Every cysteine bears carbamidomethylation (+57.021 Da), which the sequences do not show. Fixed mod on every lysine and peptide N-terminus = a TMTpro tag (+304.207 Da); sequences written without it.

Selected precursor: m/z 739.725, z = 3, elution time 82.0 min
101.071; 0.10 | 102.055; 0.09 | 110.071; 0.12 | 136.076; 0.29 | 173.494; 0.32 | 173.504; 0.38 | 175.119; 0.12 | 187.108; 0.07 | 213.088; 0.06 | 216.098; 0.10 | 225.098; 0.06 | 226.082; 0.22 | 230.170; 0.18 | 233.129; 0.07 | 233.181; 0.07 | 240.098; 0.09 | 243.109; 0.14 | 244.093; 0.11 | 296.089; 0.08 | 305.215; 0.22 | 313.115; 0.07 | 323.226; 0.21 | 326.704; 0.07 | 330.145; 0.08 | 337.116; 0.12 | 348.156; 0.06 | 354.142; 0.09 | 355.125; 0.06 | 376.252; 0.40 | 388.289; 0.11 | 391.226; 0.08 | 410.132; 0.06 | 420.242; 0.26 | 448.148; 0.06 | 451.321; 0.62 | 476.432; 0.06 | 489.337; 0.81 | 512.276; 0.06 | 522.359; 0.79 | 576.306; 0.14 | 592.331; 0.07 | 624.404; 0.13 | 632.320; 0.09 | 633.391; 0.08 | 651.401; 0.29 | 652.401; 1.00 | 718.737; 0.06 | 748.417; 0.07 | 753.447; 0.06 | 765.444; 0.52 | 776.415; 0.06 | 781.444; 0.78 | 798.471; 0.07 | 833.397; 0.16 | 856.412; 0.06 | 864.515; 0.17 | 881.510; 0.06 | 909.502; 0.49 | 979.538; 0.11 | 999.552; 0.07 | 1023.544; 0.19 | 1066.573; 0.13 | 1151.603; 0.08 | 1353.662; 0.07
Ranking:
1. ALYEQNQSDVNEAK - 0.99
PTMs: only the fixed ones | Molecular formula: C83[13C]14H155N21[15N]4O33 | Monoisotopic mass: 2216.1570 Da | Explained intensity: 68% | Cleavages seen: 13 of 13 | Protein: DNA replication complex GINS protein PSF1 (Gins1, Q9CZ15) | Residues: 38-51 | Taxon: Mus musculus | Precursor neutral mass: 2216.153 Da | Order not shown by the fragments: none
Fragment ions:
m/z 451.321: y1
m/z 522.359: y2
m/z 651.401: y3
m/z 765.444: y4
m/z 864.515: y5
m/z 979.538: y6
m/z 1066.573: y7
m/z 376.252: b1
m/z 489.337: b2
m/z 652.401: b3
m/z 781.444: b4
m/z 909.502: b5
m/z 1023.544: b6
m/z 1151.603: b7
m/z 1353.662: b9
m/z 633.391: y3-H2O
m/z 748.417: y4-NH3
m/z 856.412: y12-NH3++
m/z 624.404: a3
m/z 753.447: a4
m/z 881.510: a5
m/z 216.098: internal-QS
m/z 226.082: internal-NE-H2O
m/z 243.109: internal-QN
m/z 244.093: internal-NE
m/z 101.071: imm Q
m/z 102.055: imm E
m/z 136.076: imm Y
m/z 305.215: cleaved tag

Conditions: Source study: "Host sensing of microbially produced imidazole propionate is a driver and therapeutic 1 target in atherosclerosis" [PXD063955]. Organism of origin: Mus musculus. enzyme=trypsin. Fragmentation was carried out by HCD, with Orbitrap Fusion as the instrument.